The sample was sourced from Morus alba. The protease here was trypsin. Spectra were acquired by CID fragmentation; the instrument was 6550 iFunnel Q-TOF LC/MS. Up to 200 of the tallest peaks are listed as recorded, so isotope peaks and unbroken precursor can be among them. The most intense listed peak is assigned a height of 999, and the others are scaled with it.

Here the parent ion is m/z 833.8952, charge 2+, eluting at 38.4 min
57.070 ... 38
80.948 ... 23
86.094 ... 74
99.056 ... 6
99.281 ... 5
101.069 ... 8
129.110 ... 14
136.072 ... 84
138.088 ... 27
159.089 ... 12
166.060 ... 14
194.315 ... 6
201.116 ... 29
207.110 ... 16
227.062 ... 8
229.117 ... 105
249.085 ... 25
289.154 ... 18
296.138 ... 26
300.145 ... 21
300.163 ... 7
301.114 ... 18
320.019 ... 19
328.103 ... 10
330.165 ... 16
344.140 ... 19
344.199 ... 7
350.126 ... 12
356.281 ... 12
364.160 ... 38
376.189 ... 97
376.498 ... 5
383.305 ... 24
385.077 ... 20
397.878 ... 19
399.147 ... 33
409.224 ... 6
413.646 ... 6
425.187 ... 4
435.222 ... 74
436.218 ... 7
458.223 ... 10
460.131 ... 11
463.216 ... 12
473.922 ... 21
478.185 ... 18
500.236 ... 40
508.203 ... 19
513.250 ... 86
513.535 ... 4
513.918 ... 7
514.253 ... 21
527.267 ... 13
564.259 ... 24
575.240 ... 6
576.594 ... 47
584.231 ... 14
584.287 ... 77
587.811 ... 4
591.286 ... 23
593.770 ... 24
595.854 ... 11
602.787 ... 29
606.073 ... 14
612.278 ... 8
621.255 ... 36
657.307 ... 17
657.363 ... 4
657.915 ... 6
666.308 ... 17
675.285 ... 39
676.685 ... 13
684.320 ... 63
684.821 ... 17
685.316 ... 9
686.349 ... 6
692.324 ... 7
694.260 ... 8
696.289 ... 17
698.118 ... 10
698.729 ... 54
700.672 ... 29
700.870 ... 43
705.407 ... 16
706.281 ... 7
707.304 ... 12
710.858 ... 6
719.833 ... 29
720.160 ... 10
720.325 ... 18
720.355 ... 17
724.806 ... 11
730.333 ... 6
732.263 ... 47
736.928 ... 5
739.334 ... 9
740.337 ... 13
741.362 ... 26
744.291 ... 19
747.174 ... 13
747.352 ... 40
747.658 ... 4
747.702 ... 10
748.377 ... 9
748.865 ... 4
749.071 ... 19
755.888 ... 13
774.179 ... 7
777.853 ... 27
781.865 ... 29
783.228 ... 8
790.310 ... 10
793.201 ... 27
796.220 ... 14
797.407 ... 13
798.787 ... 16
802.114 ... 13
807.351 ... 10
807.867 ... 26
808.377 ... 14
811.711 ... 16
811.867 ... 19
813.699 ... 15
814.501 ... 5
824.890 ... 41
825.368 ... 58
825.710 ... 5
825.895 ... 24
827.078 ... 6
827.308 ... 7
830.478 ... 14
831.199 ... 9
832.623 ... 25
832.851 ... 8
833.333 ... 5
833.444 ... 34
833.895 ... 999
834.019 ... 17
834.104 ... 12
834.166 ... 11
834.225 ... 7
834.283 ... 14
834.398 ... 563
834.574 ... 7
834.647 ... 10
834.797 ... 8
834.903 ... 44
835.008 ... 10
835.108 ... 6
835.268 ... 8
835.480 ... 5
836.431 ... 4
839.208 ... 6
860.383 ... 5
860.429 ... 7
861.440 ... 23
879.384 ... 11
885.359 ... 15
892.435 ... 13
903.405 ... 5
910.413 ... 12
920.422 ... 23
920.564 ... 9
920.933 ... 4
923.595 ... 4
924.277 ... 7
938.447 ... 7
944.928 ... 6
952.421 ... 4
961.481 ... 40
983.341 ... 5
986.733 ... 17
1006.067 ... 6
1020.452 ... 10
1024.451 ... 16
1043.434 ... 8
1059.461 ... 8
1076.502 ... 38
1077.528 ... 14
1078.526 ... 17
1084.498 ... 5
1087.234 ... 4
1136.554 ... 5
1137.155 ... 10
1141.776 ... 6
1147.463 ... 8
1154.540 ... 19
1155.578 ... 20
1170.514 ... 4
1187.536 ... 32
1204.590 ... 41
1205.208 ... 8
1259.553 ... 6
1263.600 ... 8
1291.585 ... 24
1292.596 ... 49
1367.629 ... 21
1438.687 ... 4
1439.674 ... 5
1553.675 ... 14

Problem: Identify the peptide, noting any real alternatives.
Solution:
- IDAYQDTLYAHSNR: 0.99

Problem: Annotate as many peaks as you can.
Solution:
86.09	immonium L/I
136.07	immonium Y
229.12	b2
330.17	DTL internal
376.19	y3
435.22	a4
458.22	QDTL internal
463.22	b4
508.20	YQDT internal
513.25	y4
514.25	y4 isotope
584.29	y5
591.29	b5
593.77	y10-H2O++
602.79	y10++
684.32	y11++
684.82	y11++ isotope
719.83	y12++
730.33	y6-NH3
747.35	y6
790.31	b7-NH3
807.35	b7
824.89	precursor-H2O++
825.37	precursor-NH3++
833.90	precursor++
860.43	y7
892.44	a8
903.41	b8-NH3
920.42	b8
961.48	y8
1059.46	y9-NH3
1076.50	y9
1154.54	b10
1187.54	y10-NH3
1204.59	y10
1263.60	a11
1291.59	b11
1367.63	y11
1438.69	y12
1553.68	y13

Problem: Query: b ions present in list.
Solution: b2, b4, b5, b7, b8, b10 and b11.

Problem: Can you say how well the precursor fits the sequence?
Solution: m/z calculated: 833.8946. Resulting error: +0.7 ppm.